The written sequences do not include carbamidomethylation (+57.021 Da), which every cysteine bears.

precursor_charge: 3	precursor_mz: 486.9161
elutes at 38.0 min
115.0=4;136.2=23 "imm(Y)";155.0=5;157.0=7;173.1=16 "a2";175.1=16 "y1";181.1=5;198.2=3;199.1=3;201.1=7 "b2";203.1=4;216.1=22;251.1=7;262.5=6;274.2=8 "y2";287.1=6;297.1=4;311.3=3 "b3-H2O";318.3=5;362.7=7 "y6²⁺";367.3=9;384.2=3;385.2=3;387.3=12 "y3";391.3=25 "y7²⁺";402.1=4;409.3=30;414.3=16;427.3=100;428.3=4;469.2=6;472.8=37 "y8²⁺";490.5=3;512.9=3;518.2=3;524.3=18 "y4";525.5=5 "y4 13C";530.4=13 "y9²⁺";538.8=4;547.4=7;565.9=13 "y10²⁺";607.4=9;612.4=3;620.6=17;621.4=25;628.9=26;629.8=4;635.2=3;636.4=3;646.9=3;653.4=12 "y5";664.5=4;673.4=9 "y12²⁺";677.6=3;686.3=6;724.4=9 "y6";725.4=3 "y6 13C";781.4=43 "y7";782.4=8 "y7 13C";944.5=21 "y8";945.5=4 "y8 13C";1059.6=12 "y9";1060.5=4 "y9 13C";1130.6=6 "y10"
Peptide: ISQADYGAEHLVR
Posterior probability: 0.99
Molecular formula: C63H99N19O21
Calculated mass: 1457.7263 Da
Precursor error: +0.1 ppm
Cleavages seen: 12 of 12
Neutral mass: 1457.726 Da
Order not fixed by the main ion series: none

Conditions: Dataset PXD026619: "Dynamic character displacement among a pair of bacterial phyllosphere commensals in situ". Species in the dataset: Rhizobium sp. Leaf68 and Sphingomonas sp. Leaf257. The proteins had been digested by trypsin. Instrument and fragmentation method: Orbitrap Fusion, HCD. Expect fragment mass errors of up to 0.5 m/z.